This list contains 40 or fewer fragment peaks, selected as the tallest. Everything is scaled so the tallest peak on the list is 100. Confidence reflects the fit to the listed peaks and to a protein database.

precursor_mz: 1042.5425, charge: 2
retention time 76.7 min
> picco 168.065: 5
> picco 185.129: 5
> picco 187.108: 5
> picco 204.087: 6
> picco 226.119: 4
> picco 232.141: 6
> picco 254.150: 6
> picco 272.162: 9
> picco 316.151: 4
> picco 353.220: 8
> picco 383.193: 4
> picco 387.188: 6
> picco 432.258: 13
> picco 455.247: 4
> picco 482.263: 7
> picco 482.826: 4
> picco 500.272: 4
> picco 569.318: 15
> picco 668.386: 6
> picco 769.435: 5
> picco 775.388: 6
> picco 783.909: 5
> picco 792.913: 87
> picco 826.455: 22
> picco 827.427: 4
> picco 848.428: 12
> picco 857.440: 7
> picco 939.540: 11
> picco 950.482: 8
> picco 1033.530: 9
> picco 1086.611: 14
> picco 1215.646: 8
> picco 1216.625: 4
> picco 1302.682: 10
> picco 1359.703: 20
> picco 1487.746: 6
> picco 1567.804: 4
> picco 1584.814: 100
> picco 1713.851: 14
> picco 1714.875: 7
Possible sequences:
  LASVEPQGSEFLGTVHSLGR, probability 99%
PTMs: none
Molecular formula: C91H146N26O30
Share of listed intensity explained: 91%
Organism: Mus musculus
Observed mass: 2083.070 Da
Residues whose order the peaks leave open: L1-A2, P6-Q7, S17-L18, G19-R20
Fragment assignments:
232.141 → y2
432.258 → y4
569.318 → y5
668.386 → y6
769.435 → y7
826.455 → y8
939.540 → y9
1086.611 → y10
1215.646 → y11
1302.682 → y12
1359.703 → y13
1584.814 → y15
792.913 → y15(2+)
1713.851 → y16
857.440 → y16(2+)
950.482 → y18(2+)
185.129 → b2
272.162 → b3
500.272 → b5
1567.804 → y15-NH3
783.909 → y15-H2O(2+)
848.428 → y16-H2O(2+)
254.150 → b3-H2O
353.220 → b4-H2O
482.263 → b5-H2O
1033.530 → p-H2O(2+)
187.108 → internal-SV
226.119 → internal-PQ
316.151 → internal-SVE
387.188 → internal-ASVE
1714.875 → y16 M+1

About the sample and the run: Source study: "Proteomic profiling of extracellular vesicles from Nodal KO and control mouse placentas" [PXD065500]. Organism of origin: Mus musculus. Experimental condition: material: placental extracellular vesicles; time: embryonic day 10.5; extract: size exclusion chromatography EVs, gel band. The sample was digested using trypsin. Instrument used: Orbitrap Fusion.